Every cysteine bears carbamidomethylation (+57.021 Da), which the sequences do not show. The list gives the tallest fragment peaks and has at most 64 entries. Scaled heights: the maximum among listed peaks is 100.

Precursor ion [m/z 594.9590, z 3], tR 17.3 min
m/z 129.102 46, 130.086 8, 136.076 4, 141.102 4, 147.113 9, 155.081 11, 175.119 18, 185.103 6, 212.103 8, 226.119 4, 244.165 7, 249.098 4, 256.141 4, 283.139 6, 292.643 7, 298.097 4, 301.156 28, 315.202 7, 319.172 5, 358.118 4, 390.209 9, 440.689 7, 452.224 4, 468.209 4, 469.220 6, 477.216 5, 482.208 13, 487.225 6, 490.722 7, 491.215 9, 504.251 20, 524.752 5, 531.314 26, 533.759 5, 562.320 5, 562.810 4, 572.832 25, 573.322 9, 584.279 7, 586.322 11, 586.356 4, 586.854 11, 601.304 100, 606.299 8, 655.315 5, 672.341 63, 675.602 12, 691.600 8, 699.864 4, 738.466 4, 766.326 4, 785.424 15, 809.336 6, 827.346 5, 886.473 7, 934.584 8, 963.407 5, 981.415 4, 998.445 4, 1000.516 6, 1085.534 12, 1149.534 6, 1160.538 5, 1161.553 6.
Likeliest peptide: [+43.0058]-KSNIHCNTIAPNAGSR, confident, 99%
Calculated monoisotopic mass: 1781.8591 Da
Precursor mass error: -2.2 ppm
Explained intensity: 53%
Protein: Peroxisomal multifunctional enzyme type 2 (HSD17B4, P51659)
Protein positions: 184-199
Organism: Homo sapiens
Residues the ladder does not order: K1-H5, G14-S15
Annotation:
m/z 129.102 46 (unassigned), 130.086 8 (unassigned), 136.076 4 (unassigned), 141.102 4 (unassigned), 147.113 9 (unassigned), 155.081 11 (unassigned), 175.119 18 (y1), 185.103 6 (unassigned), 212.103 8 (internal PN), 226.119 4 (unassigned), 244.165 7 (unassigned), 249.098 4 (unassigned), 256.141 4 (unassigned), 283.139 6 (internal APN), 292.643 7 (y6-NH3++), 298.097 4 (internal HC), 301.156 28 (y6++), 315.202 7 (unassigned), 319.172 5 (y3), 358.118 4 (unassigned), 390.209 9 (y4), 440.689 7 (b7-NH3++), 452.224 4 (internal SNIH), 468.209 4 (unassigned), 469.220 6 (unassigned), 477.216 5 (unassigned), 482.208 13 (unassigned), 487.225 6 (y5-NH3), 490.722 7 (b8-H2O++), 491.215 9 (b8-NH3++), 504.251 20 (y5), 524.752 5 (unassigned), 531.314 26 (unassigned), 533.759 5 (unassigned), 562.320 5 (unassigned), 562.810 4 (unassigned), 572.832 25 (unassigned), 573.322 9 (unassigned), 584.279 7 (y6-NH3), 586.322 11 (unassigned), 586.356 4 (unassigned), 586.854 11 (unassigned), 601.304 100 (y6), 606.299 8 (b5-NH3), 655.315 5 (y7-NH3), 672.341 63 (y7), 675.602 12 (unassigned), 691.600 8 (unassigned), 699.864 4 (unassigned), 738.466 4 (unassigned), 766.326 4 (b6-NH3), 785.424 15 (y8), 809.336 6 (unassigned), 827.346 5 (unassigned), 886.473 7 (y9), 934.584 8 (unassigned), 963.407 5 (unassigned), 981.415 4 (b8-NH3), 998.445 4 (b8), 1000.516 6 (y10), 1085.534 12 (unassigned), 1149.534 6 (unassigned), 1160.538 5 (y11), 1161.553 6 (unassigned).

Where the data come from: Sample: Homo sapiens. Conditions of this sample: clinical group: histologically normal; time: adult; material: natural killer cells; extract: basic reversed-phase peptide fractionation; method: basic reversed-phase fractionation, LTQ Orbitrap Elite; fraction: 22. Enzyme: trypsin. Spectra were acquired by HCD fragmentation.